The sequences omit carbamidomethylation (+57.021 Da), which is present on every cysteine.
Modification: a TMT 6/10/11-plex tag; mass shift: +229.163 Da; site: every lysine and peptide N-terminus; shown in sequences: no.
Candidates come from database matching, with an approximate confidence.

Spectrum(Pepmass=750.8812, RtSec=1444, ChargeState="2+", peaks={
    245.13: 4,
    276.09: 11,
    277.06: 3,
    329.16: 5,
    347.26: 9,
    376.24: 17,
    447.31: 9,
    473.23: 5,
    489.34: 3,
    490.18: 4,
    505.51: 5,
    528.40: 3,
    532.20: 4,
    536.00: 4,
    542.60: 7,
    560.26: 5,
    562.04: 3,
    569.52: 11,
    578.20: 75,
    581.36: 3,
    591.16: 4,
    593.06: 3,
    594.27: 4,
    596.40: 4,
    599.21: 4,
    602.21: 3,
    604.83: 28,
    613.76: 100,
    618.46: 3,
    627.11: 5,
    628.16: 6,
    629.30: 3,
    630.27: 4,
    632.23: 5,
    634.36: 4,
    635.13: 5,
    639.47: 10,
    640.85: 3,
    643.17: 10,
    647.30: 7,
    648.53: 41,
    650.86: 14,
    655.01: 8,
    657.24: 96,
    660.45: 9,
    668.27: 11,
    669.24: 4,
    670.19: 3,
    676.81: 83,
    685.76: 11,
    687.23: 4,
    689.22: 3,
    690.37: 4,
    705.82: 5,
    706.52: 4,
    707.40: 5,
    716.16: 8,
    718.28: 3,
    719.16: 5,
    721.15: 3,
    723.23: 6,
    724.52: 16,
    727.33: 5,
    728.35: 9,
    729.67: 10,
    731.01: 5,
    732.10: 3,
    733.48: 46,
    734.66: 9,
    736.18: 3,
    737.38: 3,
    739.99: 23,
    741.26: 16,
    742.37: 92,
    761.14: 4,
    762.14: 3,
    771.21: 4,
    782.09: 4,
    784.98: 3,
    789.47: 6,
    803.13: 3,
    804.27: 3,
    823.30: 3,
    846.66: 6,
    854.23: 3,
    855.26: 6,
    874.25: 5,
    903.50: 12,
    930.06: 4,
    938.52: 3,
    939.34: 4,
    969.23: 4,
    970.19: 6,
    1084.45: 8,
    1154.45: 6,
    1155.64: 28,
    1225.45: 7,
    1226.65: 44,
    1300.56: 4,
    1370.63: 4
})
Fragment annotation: {"y3": 276.09, "y4-H2O": 329.16, "y4": 347.26, "y6": 532.20, "y7-NH3": 630.27, "y7": 647.30, "b8": 1154.45}
Best match: YSFINDNAASGI (confidence 90%)
Modifications: only the fixed ones; Formula: C64[13C]4H102N15[15N]O22; Calculated monoisotopic mass: 1499.7459 Da; Matched intensity: 4%; Cleavages seen: 4 of 11; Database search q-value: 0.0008; From protein: Isoform 2 of Protein wntless homolog (WLS, Q5T9L3-2); Location: 532-543; Organism: Homo sapiens; Precursor neutral mass: 1499.748 Da; Stretches of unproven order: Y1-N5, N7-A8, S10-I12

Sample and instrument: Sample organism: Homo sapiens. Experimental condition: material: cells (streptavidin-enriched proximity-labeled proteins); genotype: doxycycline-inducible AT1R-APEX overexpression; extract: biotin-streptavidin enrichment; method: TMT multiplexed labeling, Orbitrap. Proteolytic enzyme: trypsin. Fragment ions were generated by CID. Fragment tolerance: 0.5 m/z.